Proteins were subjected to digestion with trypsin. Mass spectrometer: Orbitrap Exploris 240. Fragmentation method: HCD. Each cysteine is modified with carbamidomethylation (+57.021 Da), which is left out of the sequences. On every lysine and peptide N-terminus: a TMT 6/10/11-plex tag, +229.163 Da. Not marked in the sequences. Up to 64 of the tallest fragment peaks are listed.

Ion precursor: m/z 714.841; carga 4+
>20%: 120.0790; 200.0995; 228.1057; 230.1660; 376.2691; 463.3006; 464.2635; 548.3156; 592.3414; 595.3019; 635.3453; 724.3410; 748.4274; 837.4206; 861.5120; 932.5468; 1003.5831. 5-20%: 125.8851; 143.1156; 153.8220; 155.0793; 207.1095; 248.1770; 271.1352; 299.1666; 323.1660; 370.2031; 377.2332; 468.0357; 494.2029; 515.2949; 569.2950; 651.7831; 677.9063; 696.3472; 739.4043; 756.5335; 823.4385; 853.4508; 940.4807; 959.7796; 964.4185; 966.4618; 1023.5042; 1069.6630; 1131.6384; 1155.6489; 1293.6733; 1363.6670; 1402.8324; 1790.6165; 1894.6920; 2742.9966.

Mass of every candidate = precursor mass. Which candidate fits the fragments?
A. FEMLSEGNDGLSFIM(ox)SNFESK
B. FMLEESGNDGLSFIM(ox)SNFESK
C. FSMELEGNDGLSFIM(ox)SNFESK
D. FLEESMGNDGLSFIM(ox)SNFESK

C, i.e. FSMELEGNDGLSFIM(ox)SNFESK. The counts of b and y ions that match are 9 for A, 9 for B, 11 for C and 9 for D.

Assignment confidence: 0.99
Fragment assignments: 120.0790 = imm F, 230.1660 = tag ion, 370.2031 = y4(2+), 376.2691 = y1, 377.2332 = b1, 463.3006 = y2, 464.2635 = b2, 592.3414 = y3, 595.3019 = b3, 696.3472 = a4, 724.3410 = b4, 739.4043 = y4, 837.4206 = b5, 853.4508 = y5, 940.4807 = y6, 966.4618 = b6